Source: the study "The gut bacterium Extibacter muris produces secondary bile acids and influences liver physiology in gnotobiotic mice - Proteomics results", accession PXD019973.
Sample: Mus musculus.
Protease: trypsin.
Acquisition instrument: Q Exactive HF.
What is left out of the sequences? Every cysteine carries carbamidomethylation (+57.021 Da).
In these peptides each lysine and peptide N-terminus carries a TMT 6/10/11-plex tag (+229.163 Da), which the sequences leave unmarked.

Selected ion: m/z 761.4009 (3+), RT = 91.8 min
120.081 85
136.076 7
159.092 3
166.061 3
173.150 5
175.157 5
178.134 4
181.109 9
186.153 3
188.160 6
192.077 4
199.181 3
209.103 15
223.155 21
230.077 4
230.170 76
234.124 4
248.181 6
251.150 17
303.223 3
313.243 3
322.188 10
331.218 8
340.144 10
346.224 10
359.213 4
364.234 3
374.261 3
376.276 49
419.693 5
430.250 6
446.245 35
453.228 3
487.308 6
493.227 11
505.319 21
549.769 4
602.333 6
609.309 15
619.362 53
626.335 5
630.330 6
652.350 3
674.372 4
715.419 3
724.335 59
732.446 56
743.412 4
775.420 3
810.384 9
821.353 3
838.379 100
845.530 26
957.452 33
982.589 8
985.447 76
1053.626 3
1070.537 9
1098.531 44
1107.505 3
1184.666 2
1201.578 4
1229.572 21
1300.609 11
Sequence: TDYDNFLMAHLINEK [99%]
Mods: only the fixed ones
Chemical formula: C97[13C]8H162N22[15N]2O30S
Monoisotopic mass: 2281.1818 Da
Error: -0.4 ppm
Share of listed intensity explained: 89%
Cleavages seen: 14 of 14
Peak annotations: b5 838.38, imm(F) 120.08, intact tag 230.17, b6 985.45, b4 724.34, y4 732.45, y3 619.36, y1 376.28, b7 1098.53, b2 446.25, a6 957.45, y5 845.53, HL-CO internal 223.16, y2 505.32, b8 1229.57, HL internal 251.15, AH internal 209.10, b3 609.31, b9 1300.61, MAH internal 340.14, AHL internal 322.19, a5 810.38, AH-CO internal 181.11, a7 1070.54, b1 331.22, y6 982.59, imm(Y) 136.08, y2-H2O 487.31, y3-NH3 602.33, DN internal 230.08, a8 1201.58, a1 303.22, LMAH internal 453.23, y7 1053.63, b5-NH3 821.35, y4-NH3 715.42, HLI internal 364.23, y8 1184.67